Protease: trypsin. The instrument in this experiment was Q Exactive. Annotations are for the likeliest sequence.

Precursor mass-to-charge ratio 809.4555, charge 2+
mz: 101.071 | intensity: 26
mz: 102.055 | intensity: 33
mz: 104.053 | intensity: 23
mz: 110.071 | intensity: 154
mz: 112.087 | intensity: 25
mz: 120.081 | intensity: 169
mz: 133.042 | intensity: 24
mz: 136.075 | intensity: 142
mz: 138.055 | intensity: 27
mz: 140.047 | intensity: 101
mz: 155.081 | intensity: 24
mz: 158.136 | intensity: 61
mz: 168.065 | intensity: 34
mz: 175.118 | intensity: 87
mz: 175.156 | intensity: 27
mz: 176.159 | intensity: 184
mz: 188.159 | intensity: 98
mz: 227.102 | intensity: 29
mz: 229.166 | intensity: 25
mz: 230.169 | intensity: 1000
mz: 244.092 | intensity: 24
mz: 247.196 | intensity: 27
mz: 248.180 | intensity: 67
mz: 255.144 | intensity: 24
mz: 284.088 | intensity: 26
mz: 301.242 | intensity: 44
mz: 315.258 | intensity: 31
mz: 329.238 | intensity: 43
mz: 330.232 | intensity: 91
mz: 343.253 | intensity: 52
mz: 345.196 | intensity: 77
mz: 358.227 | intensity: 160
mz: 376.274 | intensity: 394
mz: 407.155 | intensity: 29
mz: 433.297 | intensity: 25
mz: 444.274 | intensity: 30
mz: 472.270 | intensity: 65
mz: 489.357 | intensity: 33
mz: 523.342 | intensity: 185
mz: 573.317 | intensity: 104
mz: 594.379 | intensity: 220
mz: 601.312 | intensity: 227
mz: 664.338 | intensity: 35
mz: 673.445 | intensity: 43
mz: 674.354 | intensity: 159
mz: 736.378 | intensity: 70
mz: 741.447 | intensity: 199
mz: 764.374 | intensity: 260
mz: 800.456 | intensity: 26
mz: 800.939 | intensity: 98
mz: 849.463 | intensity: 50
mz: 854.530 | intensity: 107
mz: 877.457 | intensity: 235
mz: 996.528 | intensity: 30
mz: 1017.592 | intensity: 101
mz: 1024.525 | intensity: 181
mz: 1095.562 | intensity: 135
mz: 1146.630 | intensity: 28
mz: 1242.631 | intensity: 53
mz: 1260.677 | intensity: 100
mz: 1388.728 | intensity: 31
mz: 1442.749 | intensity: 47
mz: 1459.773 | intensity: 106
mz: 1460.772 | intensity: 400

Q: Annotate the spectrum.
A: 376.274 = y1 +K[+229.1629], 523.342 = y2 +F, 594.379 = y3 +A, 741.447 = y4 +F, 854.530 = y5 +L, 1017.592 = y6 +Y, 1146.630 = y7 +E, 1260.677 = y8 +N, 358.227 = b1 +[+229.1629]-Q, 472.270 = b2 +N, 601.312 = b3 +E, 764.374 = b4 +Y, 877.457 = b5 +L, 1024.525 = b6 +F, 1095.562 = b7 +A, 1242.631 = b8 +F, 330.232 = a1, 444.274 = a2, 573.317 = a3, 736.378 = a4, 849.463 = a5, 996.528 = a6, 800.939 = parent-NH3^2, 244.092 = int(NE), 407.155 = int(NEY), 101.071 = Imm-Q, 102.055 = Imm-E, 120.081 = Imm-F, 136.075 = Imm-Y, 230.169 = whole tag

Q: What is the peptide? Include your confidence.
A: {"[+229.1629]-QNEYLFAFK[+229.1629]": "99%"}

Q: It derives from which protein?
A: FAD-binding PCMH-type domain-containing protein (NEMVEDRAFT_v1g247647, A7SVJ7), residues 373 to 381.

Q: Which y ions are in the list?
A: y1, y2, y3, y4, y5, y6, y7 and y8.

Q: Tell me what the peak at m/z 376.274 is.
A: The annotation at m/z 376.274 is y1, which stands for the last residue (K), charge 1+.

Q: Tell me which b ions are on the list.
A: b1, b2, b3, b4, b5, b6, b7 and b8.